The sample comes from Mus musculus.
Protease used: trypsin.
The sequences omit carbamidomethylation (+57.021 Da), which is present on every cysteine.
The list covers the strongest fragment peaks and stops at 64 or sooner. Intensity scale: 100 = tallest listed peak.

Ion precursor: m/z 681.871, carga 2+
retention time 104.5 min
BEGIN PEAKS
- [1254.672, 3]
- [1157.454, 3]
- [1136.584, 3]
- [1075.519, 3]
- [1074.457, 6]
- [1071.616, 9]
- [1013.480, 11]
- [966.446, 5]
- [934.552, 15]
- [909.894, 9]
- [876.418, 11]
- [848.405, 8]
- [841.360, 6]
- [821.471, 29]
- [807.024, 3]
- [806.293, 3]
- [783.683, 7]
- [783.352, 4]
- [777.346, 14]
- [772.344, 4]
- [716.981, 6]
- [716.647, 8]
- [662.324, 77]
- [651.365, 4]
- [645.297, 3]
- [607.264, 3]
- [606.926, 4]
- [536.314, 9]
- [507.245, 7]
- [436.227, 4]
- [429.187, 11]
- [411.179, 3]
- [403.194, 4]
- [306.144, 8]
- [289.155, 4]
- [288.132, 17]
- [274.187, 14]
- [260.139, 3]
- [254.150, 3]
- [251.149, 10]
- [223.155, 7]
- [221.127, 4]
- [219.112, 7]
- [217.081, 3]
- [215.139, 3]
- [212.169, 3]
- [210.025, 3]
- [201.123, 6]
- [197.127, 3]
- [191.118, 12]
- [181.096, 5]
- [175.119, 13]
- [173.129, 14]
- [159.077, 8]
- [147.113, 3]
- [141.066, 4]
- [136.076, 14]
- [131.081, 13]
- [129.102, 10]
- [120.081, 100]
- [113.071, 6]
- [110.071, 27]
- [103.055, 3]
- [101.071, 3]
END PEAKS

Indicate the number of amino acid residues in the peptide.
Peptide length = 11 residues.

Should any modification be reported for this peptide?
Negative.

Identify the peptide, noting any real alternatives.
  YQHIGLVVMFR, 99%

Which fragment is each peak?
101.071	immonium Q
110.071	immonium H
120.081	immonium F
136.076	immonium Y
175.119	y1
411.179	b3-H2O
429.187	b3
436.227	QHIG internal
536.314	y9²⁺
651.365	y5
821.471	y7
934.552	y8
1071.616	y9

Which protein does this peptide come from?
Integrin alpha-M (Itgam, P05555), residues 426 to 436; the same sequence is also encoded elsewhere (other genes: 7).

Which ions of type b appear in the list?
b3.